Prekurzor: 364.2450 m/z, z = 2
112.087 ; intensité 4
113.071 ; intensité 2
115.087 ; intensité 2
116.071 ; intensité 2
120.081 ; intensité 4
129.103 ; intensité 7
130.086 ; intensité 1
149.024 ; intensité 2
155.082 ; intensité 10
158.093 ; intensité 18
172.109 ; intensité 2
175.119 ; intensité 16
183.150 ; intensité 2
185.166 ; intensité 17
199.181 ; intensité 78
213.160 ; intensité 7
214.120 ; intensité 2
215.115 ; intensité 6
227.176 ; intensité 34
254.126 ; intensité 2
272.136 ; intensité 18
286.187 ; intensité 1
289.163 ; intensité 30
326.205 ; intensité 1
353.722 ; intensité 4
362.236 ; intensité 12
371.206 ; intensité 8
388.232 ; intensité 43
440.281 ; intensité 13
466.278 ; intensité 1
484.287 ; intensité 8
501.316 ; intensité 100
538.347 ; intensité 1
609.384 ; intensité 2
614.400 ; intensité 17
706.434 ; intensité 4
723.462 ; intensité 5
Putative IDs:
1) LLLVGGR [high, 90%]
2) LIIVGGR [very low, 10%]
Mass alone cannot separate the I and L versions.
Formula: C33H62N10O8; Calculated monoisotopic mass: 726.4752 Da; Error: +0.3 ppm; Bond coverage: 5 of 6; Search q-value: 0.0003; Neutral mass: 726.475 Da; Stretches of unproven order: none
Peak annotations for the first candidate: {"112.087": "R-NH3 immonium", "158.093": "y1-NH3", "175.119": "y1", "185.166": "int(LV-CO)", "199.181": "a2", "213.160": "int(LV)", "214.120": "int(VGG)", "215.115": "y2-NH3", "227.176": "b2", "272.136": "y3-NH3", "289.163": "y3", "371.206": "y4-NH3", "388.232": "y4", "484.287": "y5-NH3", "501.316": "y5", "614.400": "y6"}

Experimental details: Sample from Neurospora crassa. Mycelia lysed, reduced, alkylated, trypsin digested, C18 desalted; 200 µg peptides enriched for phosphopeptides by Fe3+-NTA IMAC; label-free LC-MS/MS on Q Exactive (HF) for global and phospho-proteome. The sample: strain: FGSC 2489; genotype: wild type; medium: Vogel's salts, pre-grown on 2% sucrose; treatment: cellobiose; dose: 0.5%; time: 2 minute. Protease for the digest: trypsin.